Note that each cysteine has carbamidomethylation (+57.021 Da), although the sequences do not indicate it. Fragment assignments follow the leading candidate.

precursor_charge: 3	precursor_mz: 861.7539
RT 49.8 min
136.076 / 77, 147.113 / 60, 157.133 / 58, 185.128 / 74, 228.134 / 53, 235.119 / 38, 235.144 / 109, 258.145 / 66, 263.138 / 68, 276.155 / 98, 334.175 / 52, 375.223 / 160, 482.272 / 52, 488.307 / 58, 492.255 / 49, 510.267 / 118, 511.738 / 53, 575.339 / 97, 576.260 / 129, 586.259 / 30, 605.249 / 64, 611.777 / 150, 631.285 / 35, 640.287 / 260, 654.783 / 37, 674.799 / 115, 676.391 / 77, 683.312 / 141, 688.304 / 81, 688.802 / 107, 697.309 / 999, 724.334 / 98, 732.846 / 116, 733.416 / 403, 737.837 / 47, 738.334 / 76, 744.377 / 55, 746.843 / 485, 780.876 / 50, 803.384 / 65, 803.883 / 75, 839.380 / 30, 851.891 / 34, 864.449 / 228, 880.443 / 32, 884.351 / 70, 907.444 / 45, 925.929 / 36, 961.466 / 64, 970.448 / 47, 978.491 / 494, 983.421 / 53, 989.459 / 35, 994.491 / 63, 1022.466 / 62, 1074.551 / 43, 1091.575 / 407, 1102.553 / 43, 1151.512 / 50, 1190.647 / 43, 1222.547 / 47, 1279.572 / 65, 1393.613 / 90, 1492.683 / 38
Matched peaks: 136.076 -> immonium Y; 147.113 -> y1+; 157.133 -> a2+; 185.128 -> b2+; 228.134 -> int(LN); 235.119 -> int(HP); 258.145 -> y2-H2O+; 276.155 -> y2+; 375.223 -> y3+; 482.272 -> a5+; 488.307 -> y4+; 492.255 -> b5-H2O+; 510.267 -> b5+; 511.738 -> b9++; 575.339 -> y5+; 576.260 -> b10++; 611.777 -> b11++; 631.285 -> b12-H2O++; 640.287 -> b12++; 676.391 -> y6+; 688.304 -> b13-H2O++; 688.802 -> b13-NH3++; 697.309 -> b13++; 737.837 -> b14-H2O++; 738.334 -> b14-NH3++; 744.377 -> b7+; 746.843 -> b14++; 803.384 -> b15++; 803.883 -> b15++ 13C; 851.891 -> b16-NH3++; 864.449 -> y8+; 907.444 -> b8+; 925.929 -> b17++; 961.466 -> y9-NH3+; 978.491 -> y9+; 1022.466 -> b9+; 1074.551 -> y10-NH3+; 1091.575 -> y10+; 1151.512 -> b10+; 1190.647 -> y11+; 1222.547 -> b11+; 1279.572 -> b12+; 1393.613 -> b13+; 1492.683 -> b14+
Peptide call: LATSHPHYDEAGNVLNMGTSIVEK, near certain
Modifications: none; Chemical formula: C111H175N31O38S; Calculated monoisotopic mass: 2582.2435 Da; Error: -1.4 ppm; Source protein: Beta,beta-carotene 15,15'-dioxygenase (BCO1, Q9HAY6); Neutral mass: 2582.240 Da; Order taken from the database: L1-A2, T3-H5, P6-H7

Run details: Species sampled: Homo sapiens. The data were collected using HCD fragmentation.